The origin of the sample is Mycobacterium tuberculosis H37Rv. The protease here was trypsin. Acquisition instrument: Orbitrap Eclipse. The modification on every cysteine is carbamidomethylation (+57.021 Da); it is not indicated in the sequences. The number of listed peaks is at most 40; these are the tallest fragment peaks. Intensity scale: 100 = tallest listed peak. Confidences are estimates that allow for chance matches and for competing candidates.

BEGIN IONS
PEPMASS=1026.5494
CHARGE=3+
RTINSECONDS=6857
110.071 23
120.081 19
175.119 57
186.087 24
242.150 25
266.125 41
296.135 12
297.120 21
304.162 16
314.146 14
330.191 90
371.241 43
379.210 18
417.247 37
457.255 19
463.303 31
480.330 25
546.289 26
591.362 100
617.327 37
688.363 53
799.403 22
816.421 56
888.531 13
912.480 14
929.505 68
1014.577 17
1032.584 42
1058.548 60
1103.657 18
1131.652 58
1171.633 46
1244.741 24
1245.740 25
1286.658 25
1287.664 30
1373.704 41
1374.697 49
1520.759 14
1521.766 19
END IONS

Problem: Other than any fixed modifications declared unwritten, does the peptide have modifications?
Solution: None to report.

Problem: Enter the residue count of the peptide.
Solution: Number of residues: 28.

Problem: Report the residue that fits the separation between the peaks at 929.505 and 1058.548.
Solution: The step is 129.043; glutamate (E) has residue mass 129.043 and matches it.

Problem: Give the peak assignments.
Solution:
591.36: b(5)
929.51: y(8)
1058.55: y(9)
1131.65: b(11)
175.12: y(1)
816.42: y(7)
688.36: y(6)
1171.63: y(10)
1032.58: b(10)
266.13: internal-HQ
617.33: y(5)
417.25: y(3)
463.30: b(4)
1287.66: y(11) iso1
546.29: y(4)
242.15: internal-IQ
1286.66: y(11)
1245.74: b(12) iso1
1244.74: b(12)
186.09: internal-QG
110.07: H immonium
799.40: y(7)-17
1521.77: y(13) iso1
120.08: F immonium
379.21: internal-IHQ
1103.66: a(11)
1014.58: b(10)-18
304.16: y(2)
1520.76: y(13)
912.48: y(8)-17
314.15: internal-QGQ
888.53: b(8)

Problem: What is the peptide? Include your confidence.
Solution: VLIHQPSLSGVIQGQFSDLEIQAAEIER
Reliability: almost certain
Lower-ranked matches: none found

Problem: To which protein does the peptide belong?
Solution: ATP-dependent Clp protease proteolytic subunit 2 (clpP2, P9WPC3), residues 132 to 159.

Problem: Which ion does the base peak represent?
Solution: The ion observed at m/z 591.362 is b(5). It represents the first 5 residues (VLIHQ), charge 1+.

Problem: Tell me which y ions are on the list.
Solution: y1, y2, y3, y4, y5, y6, y7, y8, y9, y10, y11 and y13.